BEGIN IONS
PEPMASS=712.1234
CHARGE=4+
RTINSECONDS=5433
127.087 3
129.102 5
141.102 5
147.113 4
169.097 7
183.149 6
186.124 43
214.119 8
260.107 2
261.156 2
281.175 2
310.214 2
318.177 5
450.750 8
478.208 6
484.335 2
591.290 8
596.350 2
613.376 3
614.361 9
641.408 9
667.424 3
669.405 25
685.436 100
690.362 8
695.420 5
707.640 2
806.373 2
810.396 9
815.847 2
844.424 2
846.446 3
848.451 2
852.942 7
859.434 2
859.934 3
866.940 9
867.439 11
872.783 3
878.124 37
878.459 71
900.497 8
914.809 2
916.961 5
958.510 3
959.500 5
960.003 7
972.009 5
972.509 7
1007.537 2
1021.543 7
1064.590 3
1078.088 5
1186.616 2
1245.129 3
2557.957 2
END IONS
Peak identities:
- y1 +K, 147.113
- y2 +N, 261.156
- y3 +G, 318.177
- y4 +C(+57.02), 478.208
- y5 +L, 591.290
- y6 +V, 690.362
- y8 +PI, 900.497
- y8^2, 450.750
- y22^3, 878.124
- b2 +NV, 214.119
- b15^2, 916.961
- y1-18, 129.102
- y15-18^2, 848.451
- a2, 186.124
- int PIV, 310.214
- int PNWHRD, 806.373
- y22^3 iso1, 878.459
Matches:
1. NVPNWHRDLVRVC(+57.02)EGIPIVLC(+57.02)GNK (0.90)
Modifications: carbamidomethylation on C13 and carbamidomethylation on C21
Formula: C124H201N39O34S2
Monoisotopic mass: 2844.4640 Da
Explained intensity: 43%
Bond coverage: 9 of 23
Protein's organism: Trichoplusia ni
Observed mass: 2844.464 Da
Residues whose order the peaks leave open: N1-V2, P3-G15, P17-I18

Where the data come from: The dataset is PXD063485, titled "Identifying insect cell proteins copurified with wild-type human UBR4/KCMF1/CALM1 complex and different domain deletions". The biological material was derived from Trichoplusia ni. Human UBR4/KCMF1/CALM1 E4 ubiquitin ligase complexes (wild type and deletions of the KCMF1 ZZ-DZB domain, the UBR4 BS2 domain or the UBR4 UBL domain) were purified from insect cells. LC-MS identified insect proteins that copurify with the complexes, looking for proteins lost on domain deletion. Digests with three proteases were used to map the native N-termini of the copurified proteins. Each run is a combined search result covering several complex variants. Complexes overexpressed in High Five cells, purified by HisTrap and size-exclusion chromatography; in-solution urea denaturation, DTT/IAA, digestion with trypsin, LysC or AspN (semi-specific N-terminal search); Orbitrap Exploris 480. The sample: strain: High Five cells; material: purified recombinant human UBR4/KCMF1/CALM1 complex with copurified insect proteins; extract: HisTrap affinity and size-exclusion purification. Cleavage enzyme: trypsin. Mass spectrometer: Orbitrap Exploris 480. Fragmentation method: HCD.